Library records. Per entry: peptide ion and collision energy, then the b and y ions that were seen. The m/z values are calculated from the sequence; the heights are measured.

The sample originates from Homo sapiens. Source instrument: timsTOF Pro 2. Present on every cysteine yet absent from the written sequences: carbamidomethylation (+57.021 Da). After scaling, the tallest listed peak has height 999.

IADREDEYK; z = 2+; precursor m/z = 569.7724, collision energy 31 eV
(310.176,574) <y2+>
(439.219,673) <y3+>
(683.288,870) <y5+>
(700.326,930) <b6+>
(829.369,999) <b7+>
(954.416,504) <y7+>
(992.432,831) <b8+>
(1025.453,257) <y8+>

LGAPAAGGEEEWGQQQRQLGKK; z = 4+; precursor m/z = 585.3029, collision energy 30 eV
(242.150,274) <b3+>
(332.229,111) <y3+>
(365.240,312) <y6++>
(410.240,246) <b5+>
(445.313,418) <y4+>
(481.277,347) <b6+>
(538.298,187) <b7+>
(557.328,288) <y9++>
(573.372,132) <y5+>
(585.839,999) <y10++>
(595.320,392) <b8+>
(678.878,262) <y11++>
(724.362,191) <b9+>
(729.473,123) <y6+>
(743.400,248) <y12++>
(807.921,262) <y13++>
(853.405,255) <b10+>
(857.532,163) <y7+>
(900.953,274) <y15++>
(929.464,279) <y16++>
(964.982,265) <y17++>
(982.448,71) <b11+>
(1000.501,146) <y18++>
(1170.670,120) <y10+>

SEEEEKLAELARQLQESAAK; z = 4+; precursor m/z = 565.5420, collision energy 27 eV
(376.219,761) <y4+>
(505.262,615) <y5+>
(604.210,530) <b5+>
(672.367,930) <y12++>
(732.305,607) <b6+>
(757.378,146) <b13++>
(764.428,999) <y14++>
(845.389,476) <b7+>
(874.463,461) <y8+>

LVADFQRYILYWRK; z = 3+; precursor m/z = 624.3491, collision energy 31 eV
(489.293,500) <y3+>
(497.261,999) <b8++>
(652.357,688) <y4+>
(736.912,621) <y10++>
(765.441,542) <y5+>
(794.425,475) <y11++>
(829.944,761) <y12++>
(830.452,889) <b7+>
(878.525,311) <y6+>
(879.478,828) <y13++>
(1219.683,134) <b10+>

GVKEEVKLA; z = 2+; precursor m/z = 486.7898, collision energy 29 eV
(331.234,423) <y3+>
(414.235,408) <b4+>
(430.302,904) <y4+>
(543.277,999) <b5+>
(559.345,277) <y5+>
(642.346,970) <b6+>
(688.388,365) <y6+>
(770.441,613) <b7+>
(816.483,809) <y7+>

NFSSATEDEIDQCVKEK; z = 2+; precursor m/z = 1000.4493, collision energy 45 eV
(404.250,899) <y3+>
(663.349,164) <y5+>
(737.310,618) <b7+>
(791.408,963) <y6+>
(852.337,999) <b8+>
(906.435,636) <y7+>
(981.380,654) <b9+>
(1019.519,245) <y8+>
(1094.464,300) <b10+>
(1148.562,654) <y9+>
(1209.491,490) <b11+>
(1263.589,763) <y10+>
(1392.631,645) <y11+>
(1497.580,527) <b13+>

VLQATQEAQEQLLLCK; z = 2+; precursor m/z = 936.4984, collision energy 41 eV
(420.228,445) <y3+>
(533.312,705) <y4+>
(641.362,999) <b6+>
(770.404,479) <b7+>
(903.497,680) <y7+>
(1226.601,277) <b11+>
(1460.741,302) <y12+>